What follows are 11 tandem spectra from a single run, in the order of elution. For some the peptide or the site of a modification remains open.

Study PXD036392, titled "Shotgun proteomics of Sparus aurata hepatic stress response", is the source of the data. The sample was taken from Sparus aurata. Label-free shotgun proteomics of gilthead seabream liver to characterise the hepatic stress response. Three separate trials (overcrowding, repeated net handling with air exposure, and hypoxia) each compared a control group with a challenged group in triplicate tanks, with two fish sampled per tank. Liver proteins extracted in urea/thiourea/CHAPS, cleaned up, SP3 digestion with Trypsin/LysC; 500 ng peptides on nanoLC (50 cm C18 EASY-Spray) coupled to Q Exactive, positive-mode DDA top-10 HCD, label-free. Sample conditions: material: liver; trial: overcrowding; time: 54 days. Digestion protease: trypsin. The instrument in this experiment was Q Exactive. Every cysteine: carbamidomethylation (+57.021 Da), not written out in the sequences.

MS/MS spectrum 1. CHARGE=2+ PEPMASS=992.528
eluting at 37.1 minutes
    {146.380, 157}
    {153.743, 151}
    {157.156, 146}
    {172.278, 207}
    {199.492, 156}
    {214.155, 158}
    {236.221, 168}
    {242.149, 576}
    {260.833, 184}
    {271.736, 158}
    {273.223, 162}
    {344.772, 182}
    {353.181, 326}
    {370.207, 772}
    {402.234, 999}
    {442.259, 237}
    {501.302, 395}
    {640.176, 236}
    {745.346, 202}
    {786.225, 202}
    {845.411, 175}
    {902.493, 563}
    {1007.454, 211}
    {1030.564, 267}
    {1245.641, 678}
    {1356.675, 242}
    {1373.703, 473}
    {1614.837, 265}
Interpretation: IQQLQQSQQSSQVVGPTK - very likely, 90%
Ion assignments: 402.234 (y4) | 501.302 (y5) | 902.493 (y9) | 1245.641 (y12) | 1373.703 (y13) | 1614.837 (y15) | 242.149 (b2) | 370.207 (b3) | 1356.675 (y13-NH3) | 353.181 (b3-NH3) | 214.155 (a2)

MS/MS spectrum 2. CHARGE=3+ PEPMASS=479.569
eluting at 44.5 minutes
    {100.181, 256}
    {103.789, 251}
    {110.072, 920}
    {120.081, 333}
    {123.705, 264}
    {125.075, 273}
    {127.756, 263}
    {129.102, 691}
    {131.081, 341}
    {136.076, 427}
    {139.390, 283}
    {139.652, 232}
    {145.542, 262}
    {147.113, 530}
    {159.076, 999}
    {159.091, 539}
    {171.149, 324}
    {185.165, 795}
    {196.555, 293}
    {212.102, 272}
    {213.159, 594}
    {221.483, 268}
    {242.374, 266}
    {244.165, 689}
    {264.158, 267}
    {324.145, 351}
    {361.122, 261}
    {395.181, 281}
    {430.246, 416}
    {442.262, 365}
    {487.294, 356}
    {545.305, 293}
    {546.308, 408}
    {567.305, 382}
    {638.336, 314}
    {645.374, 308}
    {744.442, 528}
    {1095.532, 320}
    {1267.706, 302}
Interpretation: TGSPNGDGLAHWPK - very likely, 90%
Ion assignments: 147.113 (y1) | 244.165 (y2) | 430.246 (y3) | 567.305 (y4) | 638.336 (y5) | 159.076 (b2) | 129.102 (y1-H2O) | 131.081 (a2) | 395.181 (int AHW) | 110.072 (imm(H)) | 159.091 (imm(W))

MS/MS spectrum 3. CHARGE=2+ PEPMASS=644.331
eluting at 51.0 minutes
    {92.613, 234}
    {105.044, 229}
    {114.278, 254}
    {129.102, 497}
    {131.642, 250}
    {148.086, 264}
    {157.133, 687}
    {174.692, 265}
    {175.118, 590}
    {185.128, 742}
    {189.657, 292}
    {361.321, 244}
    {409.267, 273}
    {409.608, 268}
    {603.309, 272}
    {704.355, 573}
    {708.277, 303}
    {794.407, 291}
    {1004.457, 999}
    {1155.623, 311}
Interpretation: ALVGNETADELR - very likely, 90%
Ion assignments: 175.118 (y1) | 603.309 (y5) | 704.355 (y6) | 1004.457 (y9) | 185.128 (b2) | 157.133 (a2)

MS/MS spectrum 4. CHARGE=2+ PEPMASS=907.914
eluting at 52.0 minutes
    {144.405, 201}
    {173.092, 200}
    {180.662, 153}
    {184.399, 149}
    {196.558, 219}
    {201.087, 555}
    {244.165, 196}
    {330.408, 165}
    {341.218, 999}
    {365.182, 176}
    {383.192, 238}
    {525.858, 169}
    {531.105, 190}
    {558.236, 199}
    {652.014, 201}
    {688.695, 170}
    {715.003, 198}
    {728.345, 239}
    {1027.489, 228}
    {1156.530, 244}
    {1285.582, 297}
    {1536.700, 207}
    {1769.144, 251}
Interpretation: EAVTEEEEAVEEEPPK - very likely, 90%
Ion assignments: 244.165 (y2) | 341.218 (y3) | 728.345 (y6) | 1027.489 (y9) | 1156.530 (y10) | 1285.582 (y11) | 201.087 (b2) | 383.192 (b4-H2O) | 173.092 (a2)

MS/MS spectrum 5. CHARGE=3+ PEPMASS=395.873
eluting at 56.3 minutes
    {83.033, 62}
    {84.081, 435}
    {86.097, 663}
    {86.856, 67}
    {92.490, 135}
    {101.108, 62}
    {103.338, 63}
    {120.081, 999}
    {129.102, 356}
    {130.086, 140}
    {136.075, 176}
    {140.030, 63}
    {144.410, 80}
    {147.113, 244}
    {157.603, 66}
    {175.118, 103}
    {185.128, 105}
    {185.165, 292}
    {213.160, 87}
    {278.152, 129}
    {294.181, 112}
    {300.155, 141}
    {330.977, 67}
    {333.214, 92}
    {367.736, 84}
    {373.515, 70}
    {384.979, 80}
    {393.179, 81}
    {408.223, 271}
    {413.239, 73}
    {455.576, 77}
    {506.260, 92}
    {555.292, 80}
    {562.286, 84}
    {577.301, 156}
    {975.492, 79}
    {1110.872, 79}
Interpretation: KWTGSAFGGFK - very likely, 90%
Ion assignments: 147.113 (y1) | 294.181 (y2) | 408.223 (y4) | 555.292 (y5) | 278.152 (y5²⁺) | 129.102 (y1-H2O) | 130.086 (y1-NH3) | 101.108 (a1) | 84.081 (imm(K-NH3)) | 120.081 (imm(F))

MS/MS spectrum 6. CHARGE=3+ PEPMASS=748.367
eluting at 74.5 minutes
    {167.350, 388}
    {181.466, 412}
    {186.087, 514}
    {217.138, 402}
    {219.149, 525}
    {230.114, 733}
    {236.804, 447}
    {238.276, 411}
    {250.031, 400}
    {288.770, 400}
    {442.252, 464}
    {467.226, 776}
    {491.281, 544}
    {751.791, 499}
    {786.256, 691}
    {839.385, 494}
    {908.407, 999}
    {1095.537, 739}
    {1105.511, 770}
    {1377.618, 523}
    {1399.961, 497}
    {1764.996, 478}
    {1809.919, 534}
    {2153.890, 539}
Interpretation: HSELSEGVSVLDDNGNVVGTSK - toss-up, 60%; or none of these - toss-up, 40%
Ion assignments: 491.281 (y5) | 1105.511 (y11) | 467.226 (b4) | 839.385 (b8) | 908.407 (b9-H2O)

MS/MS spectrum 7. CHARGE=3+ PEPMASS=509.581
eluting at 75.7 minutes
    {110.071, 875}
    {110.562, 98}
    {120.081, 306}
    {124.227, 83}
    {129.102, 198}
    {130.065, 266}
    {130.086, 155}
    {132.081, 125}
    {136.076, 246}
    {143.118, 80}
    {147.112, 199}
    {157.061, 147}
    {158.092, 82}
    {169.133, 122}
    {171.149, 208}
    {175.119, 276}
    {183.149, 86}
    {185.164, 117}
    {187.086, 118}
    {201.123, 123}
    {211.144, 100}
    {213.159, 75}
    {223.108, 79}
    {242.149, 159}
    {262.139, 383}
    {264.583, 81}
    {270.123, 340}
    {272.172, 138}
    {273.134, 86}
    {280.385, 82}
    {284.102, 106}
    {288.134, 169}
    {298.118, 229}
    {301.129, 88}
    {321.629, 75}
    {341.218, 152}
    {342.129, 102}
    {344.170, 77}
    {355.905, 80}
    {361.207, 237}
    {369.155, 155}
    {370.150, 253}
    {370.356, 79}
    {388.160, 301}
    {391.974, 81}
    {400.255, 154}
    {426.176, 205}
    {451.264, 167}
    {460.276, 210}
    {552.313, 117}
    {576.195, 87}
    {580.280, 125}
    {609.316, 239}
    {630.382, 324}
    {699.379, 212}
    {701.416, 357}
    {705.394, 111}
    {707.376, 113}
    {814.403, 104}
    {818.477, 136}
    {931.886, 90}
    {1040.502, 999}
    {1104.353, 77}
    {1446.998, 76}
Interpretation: VSYHPEDFTYLR - near certain, 99%
Ion assignments: 175.119 (y1) | 451.264 (y3) | 552.313 (y4) | 699.379 (y5) | 814.403 (y6) | 1040.502 (y8) | 158.092 (y1-NH3) | 580.280 (y9-H2O²⁺) | 342.129 (int PED) | 370.150 (int SYH-H2O) | 388.160 (int SYH) | 110.071 (imm(H)) | 120.081 (imm(F)) | 136.076 (imm(Y))

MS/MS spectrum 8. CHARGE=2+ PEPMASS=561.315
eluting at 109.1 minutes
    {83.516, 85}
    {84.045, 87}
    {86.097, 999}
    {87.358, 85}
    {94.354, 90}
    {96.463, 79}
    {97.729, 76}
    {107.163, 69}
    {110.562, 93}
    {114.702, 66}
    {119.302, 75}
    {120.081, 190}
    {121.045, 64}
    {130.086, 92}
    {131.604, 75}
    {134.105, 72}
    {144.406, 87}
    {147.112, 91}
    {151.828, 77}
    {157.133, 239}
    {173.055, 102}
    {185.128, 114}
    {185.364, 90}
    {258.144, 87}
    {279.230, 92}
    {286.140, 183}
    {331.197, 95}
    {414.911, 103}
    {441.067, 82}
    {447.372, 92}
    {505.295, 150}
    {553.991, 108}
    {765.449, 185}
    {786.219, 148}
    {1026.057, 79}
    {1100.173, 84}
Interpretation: DGLAFISTGLK - near certain, 99%
Ion assignments: 147.112 (y1) | 505.295 (y5) | 765.449 (y7) | 173.055 (b2) | 286.140 (b3) | 130.086 (y1-NH3) | 258.144 (a3) | 157.133 (int LA-CO) | 185.128 (int LA) | 86.097 (imm(L/I)) | 120.081 (imm(F))

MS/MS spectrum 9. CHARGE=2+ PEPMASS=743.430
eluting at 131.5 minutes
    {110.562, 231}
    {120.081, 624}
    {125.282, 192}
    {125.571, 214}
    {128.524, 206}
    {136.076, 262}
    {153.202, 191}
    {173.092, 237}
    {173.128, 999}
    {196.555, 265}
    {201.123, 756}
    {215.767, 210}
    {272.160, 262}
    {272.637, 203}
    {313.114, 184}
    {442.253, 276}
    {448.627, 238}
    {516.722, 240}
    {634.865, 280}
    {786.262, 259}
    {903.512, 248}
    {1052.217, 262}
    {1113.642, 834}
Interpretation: TVATPLASLLGVTDK - very likely, 90%
Ion assignments: 903.512 (y9) | 1113.642 (y11) | 201.123 (b2) | 272.160 (b3) | 634.865 (y13-NH3²⁺) | 173.128 (a2) | 173.092 (int AT)

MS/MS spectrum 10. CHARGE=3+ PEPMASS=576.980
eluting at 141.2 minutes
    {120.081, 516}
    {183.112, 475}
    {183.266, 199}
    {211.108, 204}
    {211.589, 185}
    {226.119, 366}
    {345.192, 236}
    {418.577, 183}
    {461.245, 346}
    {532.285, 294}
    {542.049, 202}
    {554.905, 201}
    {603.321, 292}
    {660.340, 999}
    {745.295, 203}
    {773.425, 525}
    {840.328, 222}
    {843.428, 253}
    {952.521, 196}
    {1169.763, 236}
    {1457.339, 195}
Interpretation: EVELPGAFILGAAGAASR - very likely, 90%
Ion assignments: 461.245 (y5) | 532.285 (y6) | 603.321 (y7) | 660.340 (y8) | 773.425 (y9) | 843.428 (b8) | 211.108 (b2-H2O) | 226.119 (int PGA) | 120.081 (imm(F))

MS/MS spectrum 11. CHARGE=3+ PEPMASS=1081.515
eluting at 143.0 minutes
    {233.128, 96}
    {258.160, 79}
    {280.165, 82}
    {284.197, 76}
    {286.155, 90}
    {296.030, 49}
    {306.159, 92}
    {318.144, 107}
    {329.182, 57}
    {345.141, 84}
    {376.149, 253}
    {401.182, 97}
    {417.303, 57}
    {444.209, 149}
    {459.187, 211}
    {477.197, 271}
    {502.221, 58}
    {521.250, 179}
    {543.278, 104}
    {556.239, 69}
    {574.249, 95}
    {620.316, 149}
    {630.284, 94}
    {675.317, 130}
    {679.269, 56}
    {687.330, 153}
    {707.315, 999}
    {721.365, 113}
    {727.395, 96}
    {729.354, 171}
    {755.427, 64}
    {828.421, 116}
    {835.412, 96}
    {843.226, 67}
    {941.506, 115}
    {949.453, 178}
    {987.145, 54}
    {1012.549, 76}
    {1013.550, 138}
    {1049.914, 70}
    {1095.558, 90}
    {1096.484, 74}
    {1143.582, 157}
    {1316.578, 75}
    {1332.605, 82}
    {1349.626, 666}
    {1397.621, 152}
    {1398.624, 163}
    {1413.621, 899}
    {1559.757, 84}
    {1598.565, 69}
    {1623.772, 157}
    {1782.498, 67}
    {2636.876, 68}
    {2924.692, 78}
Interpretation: WVDTQVVLAMPYDTPIPGYM[Oxidation]NNTVNTMR - near certain, 99%
Ion assignments: 306.159 (y2) | 521.250 (y4) | 620.316 (y5) | 721.365 (y6) | 835.412 (y7) | 949.453 (y8) | 1096.484 (y9) | 1316.578 (y11) | 1413.621 (y12) | 707.315 (y12²⁺) | 1623.772 (y14) | 286.155 (b2) | 401.182 (b3) | 630.284 (b5) | 729.354 (b6) | 828.421 (b7) | 941.506 (b8) | 1012.549 (b9) | 1143.582 (b10) | 1349.626 (y12-CH4SO) | 675.317 (y12-CH4SO²⁺) | 1559.757 (y14-CH4SO) | 258.160 (a2) | 284.197 (int VLA) | 318.144 (int PGY) | 329.182 (int TQV) | 345.141 (int DTQ) | 376.149 (int PYD) | 444.209 (int VDTQ) | 477.197 (int PYDT) | 574.249 (int PYDTP) | 687.330 (int PYDTPI)